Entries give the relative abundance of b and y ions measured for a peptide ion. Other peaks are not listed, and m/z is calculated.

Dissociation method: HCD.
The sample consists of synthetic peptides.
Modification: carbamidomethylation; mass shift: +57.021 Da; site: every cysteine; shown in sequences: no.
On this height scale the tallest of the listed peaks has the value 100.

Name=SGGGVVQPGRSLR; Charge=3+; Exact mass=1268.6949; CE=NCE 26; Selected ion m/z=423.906
mass/charge|rel. int.|Annotation
145.06|19|b(2)
175.12|2|y(1)
202.08|5|b(3)
259.10|6|b(4)
343.21|8|y(6) 2+
358.17|4|b(5)
407.24|13|y(7) 2+
456.77|77|y(8) 2+
506.31|16|y(9) 2+
534.82|34|y(10) 2+
563.33|100|y(11) 2+
591.84|54|y(12) 2+
685.41|2|y(6)

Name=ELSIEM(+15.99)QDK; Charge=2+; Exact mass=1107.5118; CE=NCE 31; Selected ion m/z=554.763
mass/charge|rel. int.|Annotation
147.11|24|y(1)
243.13|20|b(2)
262.14|9|y(2)
330.17|7|b(3)
390.20|14|y(3)
433.70|3|y(7) 2+
537.23|35|y(4)
666.28|100|y(5)
779.36|26|y(6)
866.39|86|y(7)
979.48|7|y(8)

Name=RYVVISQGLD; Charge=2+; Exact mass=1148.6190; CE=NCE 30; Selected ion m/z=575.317
mass/charge|rel. int.|Annotation
134.04|4|y(1)
247.13|13|y(2)
304.15|6|y(3)
316.20|7|b(5) 2+
359.72|5|b(6) 2+
419.24|7|b(3)
423.75|2|b(7) 2+
432.21|4|y(4)
452.26|33|b(8) 2+
518.31|26|b(4)
519.24|5|y(5)
631.39|49|b(5)
718.42|16|b(6)
846.48|25|b(7)
903.50|100|b(8)
1016.59|3|b(9)

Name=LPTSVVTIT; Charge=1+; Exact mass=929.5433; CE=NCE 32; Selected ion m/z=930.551
mass/charge|rel. int.|Annotation
211.14|21|b(2)
233.15|5|y(2)
312.19|29|b(3)
399.22|52|b(4)
433.27|3|y(4)
498.29|100|b(5)
597.36|71|b(6)
811.49|66|b(8)

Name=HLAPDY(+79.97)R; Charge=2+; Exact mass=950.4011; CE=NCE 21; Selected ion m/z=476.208
mass/charge|rel. int.|Annotation
175.12|1|y(1)
251.15|77|b(2)
315.62|1|y(4) 2+
322.19|22|b(3)
418.15|38|y(2)
533.18|1|y(3)
534.27|25|b(5)
630.23|43|y(4)
701.27|100|y(5)
814.35|25|y(6)

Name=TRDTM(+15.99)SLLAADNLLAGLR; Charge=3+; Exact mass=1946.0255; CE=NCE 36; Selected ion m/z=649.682
mass/charge|rel. int.|Annotation
175.12|33|y(1)
258.16|3|b(2)
288.20|3|y(2)
311.14|6|b(5) 2+
345.22|32|y(3)
354.65|10|b(6) 2+
373.18|2|b(3)
411.19|13|b(7) 2+
416.26|72|y(4)
467.74|10|b(8) 2+
474.23|5|b(4)
503.26|6|b(9) 2+
529.35|100|y(5)
621.27|14|b(5)
642.43|25|y(6)
708.30|67|b(6)
709.85|7|b(13) 2+
756.47|43|y(7)
821.38|77|b(7)
871.50|50|y(8)
934.47|36|b(8)
942.54|47|y(9)
1005.50|20|b(9)
1013.57|53|y(10)
1076.54|5|b(10)
1126.66|19|y(11)
1191.57|9|b(11)
1305.61|8|b(12)